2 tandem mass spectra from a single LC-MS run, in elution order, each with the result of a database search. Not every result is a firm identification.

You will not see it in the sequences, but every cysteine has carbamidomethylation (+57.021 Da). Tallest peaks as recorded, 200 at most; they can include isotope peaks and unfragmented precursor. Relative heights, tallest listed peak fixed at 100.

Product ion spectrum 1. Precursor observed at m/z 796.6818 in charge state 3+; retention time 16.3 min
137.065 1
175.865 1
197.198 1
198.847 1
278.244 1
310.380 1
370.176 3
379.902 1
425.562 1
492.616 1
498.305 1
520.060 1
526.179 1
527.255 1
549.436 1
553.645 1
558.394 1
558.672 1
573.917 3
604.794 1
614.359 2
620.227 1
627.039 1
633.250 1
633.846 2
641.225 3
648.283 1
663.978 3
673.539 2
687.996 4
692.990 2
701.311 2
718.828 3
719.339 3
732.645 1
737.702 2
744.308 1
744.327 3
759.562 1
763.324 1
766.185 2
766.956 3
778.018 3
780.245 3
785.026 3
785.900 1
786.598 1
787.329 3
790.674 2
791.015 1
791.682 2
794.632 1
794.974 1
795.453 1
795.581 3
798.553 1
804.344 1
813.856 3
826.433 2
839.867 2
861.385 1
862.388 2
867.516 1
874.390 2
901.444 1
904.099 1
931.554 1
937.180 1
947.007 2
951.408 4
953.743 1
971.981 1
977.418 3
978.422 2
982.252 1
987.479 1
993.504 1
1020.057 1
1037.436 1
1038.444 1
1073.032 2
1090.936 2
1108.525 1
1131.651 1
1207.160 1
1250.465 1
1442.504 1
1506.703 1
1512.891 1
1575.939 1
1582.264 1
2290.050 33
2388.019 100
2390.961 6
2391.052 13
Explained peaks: y6 614.359 | y8 867.516 | y11^2+ 604.794 | y15^2+ 813.856 | b6 648.283 | y19-NH3^2+ 1038.444 | b7-H2O 744.308 | b12-NH3 1250.465 | precursor-H2O^3+ 790.674 | precursor 2388.019 | precursor-H2O^3+ iso1 791.015
Sequence: GTHHSQNPS[Phospho]PGSSS[Phospho]PRPSVVGR (very low, 30%); GTHHSQNPS[Phospho]PGS[Phospho]SSPRPSVVGR (very low, 10%); GTHHSQNPS[Phospho]PGSS[Phospho]SPRPSVVGR (very low, 5%)

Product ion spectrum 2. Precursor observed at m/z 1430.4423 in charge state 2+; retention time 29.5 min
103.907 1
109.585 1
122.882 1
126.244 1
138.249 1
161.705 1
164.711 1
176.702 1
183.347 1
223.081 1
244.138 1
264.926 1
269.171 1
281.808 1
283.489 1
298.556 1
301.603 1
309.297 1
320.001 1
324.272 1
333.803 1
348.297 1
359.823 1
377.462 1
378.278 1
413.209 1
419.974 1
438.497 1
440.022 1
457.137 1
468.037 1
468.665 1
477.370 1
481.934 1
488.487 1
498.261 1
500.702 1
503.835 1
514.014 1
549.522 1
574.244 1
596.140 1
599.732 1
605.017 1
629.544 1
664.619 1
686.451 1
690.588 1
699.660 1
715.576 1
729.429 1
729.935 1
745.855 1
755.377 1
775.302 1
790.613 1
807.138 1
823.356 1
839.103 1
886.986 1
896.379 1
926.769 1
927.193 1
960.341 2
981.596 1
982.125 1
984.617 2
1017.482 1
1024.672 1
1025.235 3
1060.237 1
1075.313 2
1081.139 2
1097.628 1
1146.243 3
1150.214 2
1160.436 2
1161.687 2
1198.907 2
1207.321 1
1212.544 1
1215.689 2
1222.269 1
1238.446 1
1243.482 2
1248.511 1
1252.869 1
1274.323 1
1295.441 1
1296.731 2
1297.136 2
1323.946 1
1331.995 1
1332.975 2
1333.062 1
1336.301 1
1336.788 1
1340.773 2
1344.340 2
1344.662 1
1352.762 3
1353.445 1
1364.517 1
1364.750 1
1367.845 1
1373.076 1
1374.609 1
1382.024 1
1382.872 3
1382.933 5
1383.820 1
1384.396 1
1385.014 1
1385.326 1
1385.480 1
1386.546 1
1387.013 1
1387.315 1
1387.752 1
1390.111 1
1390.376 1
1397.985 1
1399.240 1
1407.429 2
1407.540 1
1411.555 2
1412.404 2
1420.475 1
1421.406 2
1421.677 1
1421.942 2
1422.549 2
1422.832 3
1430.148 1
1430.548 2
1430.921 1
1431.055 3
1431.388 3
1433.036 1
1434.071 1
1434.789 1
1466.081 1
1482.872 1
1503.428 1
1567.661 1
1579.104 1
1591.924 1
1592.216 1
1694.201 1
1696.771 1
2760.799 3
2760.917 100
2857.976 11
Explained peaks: none
Sequence: not identified

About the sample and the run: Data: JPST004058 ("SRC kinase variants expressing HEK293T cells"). Source organism: Homo sapiens. Experimental condition: strain: HEK293T; material: cell lysate; extract: TiO2 phosphopeptide enrichment; genotype: GFP only (control). enzyme=trypsin.